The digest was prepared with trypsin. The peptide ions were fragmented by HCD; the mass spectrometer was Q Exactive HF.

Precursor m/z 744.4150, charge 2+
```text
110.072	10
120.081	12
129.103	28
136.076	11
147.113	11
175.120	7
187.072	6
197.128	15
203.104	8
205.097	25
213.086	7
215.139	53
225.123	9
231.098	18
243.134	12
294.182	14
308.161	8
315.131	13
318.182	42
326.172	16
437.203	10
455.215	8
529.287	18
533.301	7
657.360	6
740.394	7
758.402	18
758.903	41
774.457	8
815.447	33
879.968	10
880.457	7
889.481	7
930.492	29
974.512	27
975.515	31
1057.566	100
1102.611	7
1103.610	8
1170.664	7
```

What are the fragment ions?
175.120 = y1+ +R; 533.301 = y5+; 889.481 = y8+ +DQI; 1057.566 = y10+ +PA; 529.287 = y10++; 205.097 = b2+ +GF; 318.182 = b3+ +L; 315.131 = int ADQ; 120.081 = imm(F)

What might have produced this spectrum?
GFLLPADQIVSTAR
Posterior probability: 0.99

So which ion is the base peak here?
m/z 1057.566 is identified as y10+, representing the last 10 residues (PADQIVSTAR), charge 1+.